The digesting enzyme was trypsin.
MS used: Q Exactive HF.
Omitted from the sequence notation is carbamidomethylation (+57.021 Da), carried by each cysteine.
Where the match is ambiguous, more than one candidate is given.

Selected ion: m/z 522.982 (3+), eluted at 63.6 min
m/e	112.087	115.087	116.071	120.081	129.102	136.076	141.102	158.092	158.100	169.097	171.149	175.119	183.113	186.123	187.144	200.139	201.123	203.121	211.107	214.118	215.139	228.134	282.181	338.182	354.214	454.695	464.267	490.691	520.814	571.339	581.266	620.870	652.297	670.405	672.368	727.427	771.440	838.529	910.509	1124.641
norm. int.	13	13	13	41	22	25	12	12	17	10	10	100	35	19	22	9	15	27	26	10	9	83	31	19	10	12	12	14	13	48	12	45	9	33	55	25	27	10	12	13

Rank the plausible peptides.
* LNVVTLRVPSLAER	99%

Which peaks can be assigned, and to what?
112.087 [imm R-NH3] | 158.092 [y1-NH3] | 175.119 [y1] | 183.113 [int(VT-H2O)] | 186.123 [int(NV-CO)] | 187.144 [int(TL-CO)] | 200.139 [a2] | 201.123 [int(VT)] | 211.107 [b2-NH3] | 214.118 [int(NV)] | 215.139 [int(TL)] | 228.134 [b2] | 464.267 [y8^2+] | 520.814 [y9^2+] | 571.339 [y10^2+] | 620.870 [y11^2+] | 670.405 [y12^2+] | 672.368 [y6] | 727.427 [y13^2+] | 771.440 [y7] | 910.509 [y8-NH3] | 1124.641 [y10-NH3]

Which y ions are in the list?
y1, y6, y7, y8, y9, y10, y11, y12 and y13.

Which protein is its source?
Two-component system, NtrC family, nitrogen regulation response regulator NtrX (SAMN04488557_4015, A0A1I7NWG6, Hyphomicrobium facile), residues 300 to 313; it is shared, with other genes numbering 1.